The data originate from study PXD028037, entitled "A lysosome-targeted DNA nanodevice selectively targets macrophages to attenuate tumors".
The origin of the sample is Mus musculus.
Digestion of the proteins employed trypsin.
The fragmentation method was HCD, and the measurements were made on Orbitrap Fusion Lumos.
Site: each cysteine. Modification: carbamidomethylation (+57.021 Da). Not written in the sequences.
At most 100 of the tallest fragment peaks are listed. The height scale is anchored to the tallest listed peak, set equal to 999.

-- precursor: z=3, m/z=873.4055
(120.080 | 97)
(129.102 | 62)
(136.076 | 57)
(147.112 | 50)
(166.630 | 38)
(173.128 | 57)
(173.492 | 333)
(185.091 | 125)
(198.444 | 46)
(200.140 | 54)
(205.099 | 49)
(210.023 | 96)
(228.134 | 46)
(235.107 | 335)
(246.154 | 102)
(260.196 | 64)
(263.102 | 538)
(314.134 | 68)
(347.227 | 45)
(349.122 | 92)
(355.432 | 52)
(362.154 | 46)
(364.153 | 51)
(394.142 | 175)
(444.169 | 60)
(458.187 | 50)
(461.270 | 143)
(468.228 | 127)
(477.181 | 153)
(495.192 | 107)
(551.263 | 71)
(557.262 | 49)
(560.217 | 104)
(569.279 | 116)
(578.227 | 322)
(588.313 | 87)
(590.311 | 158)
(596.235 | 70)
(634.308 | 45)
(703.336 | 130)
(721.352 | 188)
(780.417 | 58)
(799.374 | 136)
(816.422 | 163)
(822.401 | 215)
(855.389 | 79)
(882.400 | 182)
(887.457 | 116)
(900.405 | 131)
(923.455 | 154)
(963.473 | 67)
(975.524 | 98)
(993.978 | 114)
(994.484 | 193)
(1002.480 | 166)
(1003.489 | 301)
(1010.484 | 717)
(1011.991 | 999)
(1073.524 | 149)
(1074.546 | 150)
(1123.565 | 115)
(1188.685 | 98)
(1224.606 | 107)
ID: DFMTTPPCITTETISTTMENSLK
Certainty: firm
Modified residues: only the fixed ones; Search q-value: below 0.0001; Protein's organism: Mus musculus; Stretches of unproven order: D1-F2, P7-E12
Annotation: 147.11 (y1); 260.20 (y2); 347.23 (y3); 461.27 (y4); 590.31 (y5); 721.35 (y6); 822.40 (y7); 923.46 (y8); 1010.48 (y9); 1123.57 (y10); 1224.61 (y11); 963.47 (y17²⁺); 1011.99 (y18²⁺); 263.10 (b2); 394.14 (b3); 495.19 (b4); 596.24 (b5); 129.10 (y1-H2O); 703.34 (y6-H2O); 1003.49 (y18-NH3²⁺); 477.18 (b4-H2O); 578.23 (b5-H2O); 235.11 (a2); 468.23 (PPCI internal); 120.08 (immonium F)